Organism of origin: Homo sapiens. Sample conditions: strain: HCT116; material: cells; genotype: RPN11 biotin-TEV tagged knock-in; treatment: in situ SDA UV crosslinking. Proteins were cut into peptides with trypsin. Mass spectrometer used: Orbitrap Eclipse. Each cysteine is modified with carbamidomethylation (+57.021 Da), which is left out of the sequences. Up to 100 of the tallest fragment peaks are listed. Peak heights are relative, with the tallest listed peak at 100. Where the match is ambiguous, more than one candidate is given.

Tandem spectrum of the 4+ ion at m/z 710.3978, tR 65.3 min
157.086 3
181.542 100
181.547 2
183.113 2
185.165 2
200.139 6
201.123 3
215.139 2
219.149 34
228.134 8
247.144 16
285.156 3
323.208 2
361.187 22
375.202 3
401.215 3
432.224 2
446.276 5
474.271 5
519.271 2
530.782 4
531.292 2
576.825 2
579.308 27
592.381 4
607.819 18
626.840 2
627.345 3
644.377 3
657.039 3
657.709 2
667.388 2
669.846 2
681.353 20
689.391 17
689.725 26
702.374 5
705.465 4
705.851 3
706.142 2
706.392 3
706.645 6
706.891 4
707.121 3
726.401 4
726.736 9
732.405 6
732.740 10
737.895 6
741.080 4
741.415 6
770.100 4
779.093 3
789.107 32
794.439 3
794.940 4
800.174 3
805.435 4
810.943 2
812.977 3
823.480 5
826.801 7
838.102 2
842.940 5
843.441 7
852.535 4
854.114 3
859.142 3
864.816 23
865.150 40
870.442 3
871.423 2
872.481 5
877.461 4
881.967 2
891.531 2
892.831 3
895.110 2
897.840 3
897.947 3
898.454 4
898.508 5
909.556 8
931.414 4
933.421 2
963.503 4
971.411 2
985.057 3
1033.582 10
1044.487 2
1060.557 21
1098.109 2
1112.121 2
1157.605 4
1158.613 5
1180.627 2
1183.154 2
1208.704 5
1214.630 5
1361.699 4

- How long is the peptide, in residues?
  Peptide length = 27 residues.

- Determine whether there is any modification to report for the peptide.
  No modifications to list.

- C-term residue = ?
  It is arginine (R).

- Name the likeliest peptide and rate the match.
  FVNLGIEPPKGVLLFGPPGTGKTLCAR
Estimated confidence: very strong

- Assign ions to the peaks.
  519.271 [y4], 805.435 [y7 +GKT], 963.503 [y9 +GT], 1060.557 [y10 +P], 530.782 [y10^2], 1157.605 [y11 +P], 579.308 [y11^2], 1214.630 [y12 +G], 607.819 [y12^2], 1361.699 [y13 +F], 681.353 [y13^2], 737.895 [y14^2 +L], 794.439 [y15^2 +L], 872.481 [y17^2 +GV], 985.057 [y19^2 +PK], 657.039 [y19^3], 1033.582 [y20^2 +P], 689.391 [y20^3], 1098.109 [y21^2 +E], 732.405 [y21^3], 770.100 [y22^3 +I], 1183.154 [y23^2 +G], 789.107 [y23^3], 826.801 [y24^3 +L], 864.816 [y25^3 +N], 897.840 [y26^3 +V], 247.144 [b2 +FV], 361.187 [b3 +N], 474.271 [b4 +L], 531.292 [b5 +G], 644.377 [b6 +I], 576.825 [b11^2], 812.977 [b15^2], 865.150 [b25^3], 627.345 [b6-17], 219.149 [a2], 446.276 [a4], 706.142 [precursor-17^4], 200.139 [int. NL-28], 215.139 [int. TL], 228.134 [int. NL], 285.156 [int. NLG], 323.208 [int. PPK], 592.381 [int. PPKGVL], 689.725 [y20^3 13C], 706.392 [precursor-17^4 13C], 706.645 [precursor-17^4 13C2], 706.891 [precursor-17^4 13C3], 732.740 [y21^3 13C], 794.940 [y15^2 13C], 1158.613 [y11 13C]

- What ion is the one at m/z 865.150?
  The identity of the m/z 865.150 peak is b25^3: the first 25 residues (FVNLGIEPPKGVLLFGPPGTGKTLC), charge 3+.

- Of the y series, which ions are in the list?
  y4, y7, y9, y10, y11, y12, y13, y14, y15, y17, y19, y20, y21, y22, y23, y24, y25 and y26.

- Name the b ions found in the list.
  b2, b3, b4, b5, b6, b11, b15 and b25.